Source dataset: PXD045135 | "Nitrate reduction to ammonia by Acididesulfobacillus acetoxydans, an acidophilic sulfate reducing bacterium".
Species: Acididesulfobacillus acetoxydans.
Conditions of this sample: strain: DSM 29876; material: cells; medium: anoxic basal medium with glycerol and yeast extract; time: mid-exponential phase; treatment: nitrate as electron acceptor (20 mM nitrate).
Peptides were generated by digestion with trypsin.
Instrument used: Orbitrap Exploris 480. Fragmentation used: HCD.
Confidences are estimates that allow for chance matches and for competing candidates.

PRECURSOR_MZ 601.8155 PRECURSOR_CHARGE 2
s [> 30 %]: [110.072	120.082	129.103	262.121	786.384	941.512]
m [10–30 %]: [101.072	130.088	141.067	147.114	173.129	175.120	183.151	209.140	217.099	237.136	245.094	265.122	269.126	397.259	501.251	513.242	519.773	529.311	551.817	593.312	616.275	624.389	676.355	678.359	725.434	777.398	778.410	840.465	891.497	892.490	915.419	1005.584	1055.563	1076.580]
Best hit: FNTDTLNHIK (0.99)
Molecular formula: C53H83N15O17; Precursor mass error: +6.1 ppm; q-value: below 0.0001; Protein's organism: Acididesulfobacillus acetoxydans; Order taken from the database: L6-N7, H8-I9
Matched peaks: immonium H at 110.072, immonium F at 120.082, y(1)-H2O at 129.103, y(1)-NH3 at 130.088, y(1) at 147.114, b(2)-NH3 at 245.094, b(2) at 262.121, y(3) at 397.259, y(9)-NH3++ at 519.773, y(5) at 624.389, y(6) at 725.434, y(7) at 840.465, y(8) at 941.512, y(9) at 1055.563